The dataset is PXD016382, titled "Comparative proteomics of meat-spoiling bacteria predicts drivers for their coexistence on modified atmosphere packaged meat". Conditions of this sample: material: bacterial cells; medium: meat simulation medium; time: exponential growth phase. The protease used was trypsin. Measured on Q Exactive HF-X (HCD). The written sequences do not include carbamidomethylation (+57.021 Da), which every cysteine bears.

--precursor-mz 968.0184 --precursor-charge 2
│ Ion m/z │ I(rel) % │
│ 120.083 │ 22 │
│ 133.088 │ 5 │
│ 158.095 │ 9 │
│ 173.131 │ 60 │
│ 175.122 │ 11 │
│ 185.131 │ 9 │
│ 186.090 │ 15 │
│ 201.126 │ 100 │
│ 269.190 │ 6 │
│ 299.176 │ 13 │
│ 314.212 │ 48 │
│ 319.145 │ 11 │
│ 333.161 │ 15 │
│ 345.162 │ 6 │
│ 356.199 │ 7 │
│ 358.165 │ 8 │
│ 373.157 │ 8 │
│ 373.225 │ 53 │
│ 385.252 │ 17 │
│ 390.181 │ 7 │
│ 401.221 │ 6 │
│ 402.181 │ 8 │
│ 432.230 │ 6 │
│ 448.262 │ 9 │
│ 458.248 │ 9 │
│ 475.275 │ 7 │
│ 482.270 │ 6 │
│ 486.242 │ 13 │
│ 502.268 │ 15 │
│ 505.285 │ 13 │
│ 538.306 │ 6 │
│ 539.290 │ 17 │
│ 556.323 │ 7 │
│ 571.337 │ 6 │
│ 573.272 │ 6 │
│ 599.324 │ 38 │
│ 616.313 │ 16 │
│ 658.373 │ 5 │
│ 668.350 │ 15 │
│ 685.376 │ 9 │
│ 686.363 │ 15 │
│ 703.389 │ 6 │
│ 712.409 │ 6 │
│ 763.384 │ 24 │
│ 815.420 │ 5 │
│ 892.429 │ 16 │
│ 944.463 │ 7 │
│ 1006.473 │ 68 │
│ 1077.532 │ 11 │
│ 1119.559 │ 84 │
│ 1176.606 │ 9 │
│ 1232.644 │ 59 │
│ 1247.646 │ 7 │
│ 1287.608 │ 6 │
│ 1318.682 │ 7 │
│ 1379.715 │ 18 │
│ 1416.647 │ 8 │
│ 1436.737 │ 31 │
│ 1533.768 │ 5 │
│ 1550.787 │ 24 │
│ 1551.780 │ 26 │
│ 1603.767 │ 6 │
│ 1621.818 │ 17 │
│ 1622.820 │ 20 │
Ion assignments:
120.083 imm F
158.095 y1-NH3
173.131 a2
175.122 y1
185.131 int IA
201.126 b2
299.176 int IAN
314.212 b3
319.145 int NGF
356.199 y3-NH3
373.225 y3
385.252 b4
390.181 int ANGF
432.230 int NGFI
482.270 b5-NH3
502.268 y4
538.306 b6-H2O
539.290 b6-NH3
556.323 b6
616.313 y5
685.376 b7-H2O
686.363 b7-NH3
703.389 b7
763.384 y6
892.429 y7
1006.473 y8
1119.559 y9
1232.644 y10
1379.715 y11
1436.737 y12
1533.768 y13-NH3
1550.787 y13
1551.780 y13 iso1
1621.818 y14
1622.820 y14 iso1
Candidate sequences:
1. TVIANGFIINEFNEPTR 99%
Modifications: none; Precursor error: +16.8 ppm; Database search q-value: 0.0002; Protein's organism: Brochothrix thermosphacta; Precursor neutral mass: 1934.022 Da
Probable co-eluting peptide: NAFSVEDEVEFYGPGFK (2+), giving b2 186.090, b3 333.161, y4 448.262, y5 505.285, y6 668.350, y7 815.420, y8 944.463, y11 1287.608, y12 1416.647